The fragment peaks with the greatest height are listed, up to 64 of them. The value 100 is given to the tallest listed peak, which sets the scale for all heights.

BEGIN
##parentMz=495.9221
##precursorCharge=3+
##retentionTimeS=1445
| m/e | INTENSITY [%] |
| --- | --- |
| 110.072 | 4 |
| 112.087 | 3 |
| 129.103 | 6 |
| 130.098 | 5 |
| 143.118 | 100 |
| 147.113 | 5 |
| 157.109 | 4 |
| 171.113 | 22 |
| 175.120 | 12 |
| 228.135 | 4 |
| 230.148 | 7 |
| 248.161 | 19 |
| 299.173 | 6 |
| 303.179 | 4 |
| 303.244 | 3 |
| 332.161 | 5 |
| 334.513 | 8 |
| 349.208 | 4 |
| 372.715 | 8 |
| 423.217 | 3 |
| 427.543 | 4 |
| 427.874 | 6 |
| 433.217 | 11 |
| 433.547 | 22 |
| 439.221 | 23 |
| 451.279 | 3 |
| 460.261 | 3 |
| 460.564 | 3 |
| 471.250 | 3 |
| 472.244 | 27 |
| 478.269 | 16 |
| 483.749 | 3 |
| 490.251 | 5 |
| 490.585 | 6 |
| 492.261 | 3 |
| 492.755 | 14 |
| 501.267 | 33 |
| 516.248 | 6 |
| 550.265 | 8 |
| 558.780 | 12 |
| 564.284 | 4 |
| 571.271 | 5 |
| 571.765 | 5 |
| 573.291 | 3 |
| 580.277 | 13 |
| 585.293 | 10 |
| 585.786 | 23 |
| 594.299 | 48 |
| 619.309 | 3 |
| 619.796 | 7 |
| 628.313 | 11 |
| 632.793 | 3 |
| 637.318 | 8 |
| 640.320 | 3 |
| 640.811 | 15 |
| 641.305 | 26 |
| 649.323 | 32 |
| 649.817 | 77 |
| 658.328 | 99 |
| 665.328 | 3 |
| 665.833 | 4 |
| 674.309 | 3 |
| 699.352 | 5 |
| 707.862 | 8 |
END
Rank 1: AVQADQERERQR, probability 99%
Modified residues: none; Formula: C58H100N24O22; Monoisotopic mass: 1484.7444 Da; Mass error: +0.0 ppm; Cleavages seen: 8 of 11; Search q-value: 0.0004; Protein's organism: Homo sapiens; Precursor neutral mass: 1484.744 Da
Peaks accounted for: 175.120 is y1, 303.179 is y2, 372.715 is y5^2, 501.267 is y7^2, 558.780 is y8^2, 594.299 is y9^2, 658.328 is y10^2, 439.221 is y10^3, 707.862 is y11^2, 472.244 is y11^3, 171.113 is b2, 299.173 is b3, 157.109 is y1-H2O, 492.261 is y7-H2O^2, 492.755 is y7-NH3^2, 550.265 is y8-NH3^2, 585.293 is y9-H2O^2, 585.786 is y9-NH3^2, 649.323 is y10-H2O^2, 649.817 is y10-NH3^2, 699.352 is y11-NH3^2, 143.118 is a2, 490.251 is precursor-NH3^3, 228.135 is int VQ, 112.087 is imm. R-NH3, 490.585 is precursor-NH3^3 isotope

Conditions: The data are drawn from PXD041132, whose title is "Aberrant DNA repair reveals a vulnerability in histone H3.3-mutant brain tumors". This sample is of Homo sapiens origin. Total extracts run on SDS-PAGE; histone and SNAP-H3.3 bands excised, propionylated, trypsin digested, C8 StageTip cleaned; C18 nanoLC 50-min gradient, Q Exactive HF DDA top10. Experimental condition: strain: U2OS; material: cells (histone gel bands from total extract). The protein sample was treated with trypsin for digestion. Mass spectrometer: Q Exactive HF. Fragmentation method: HCD.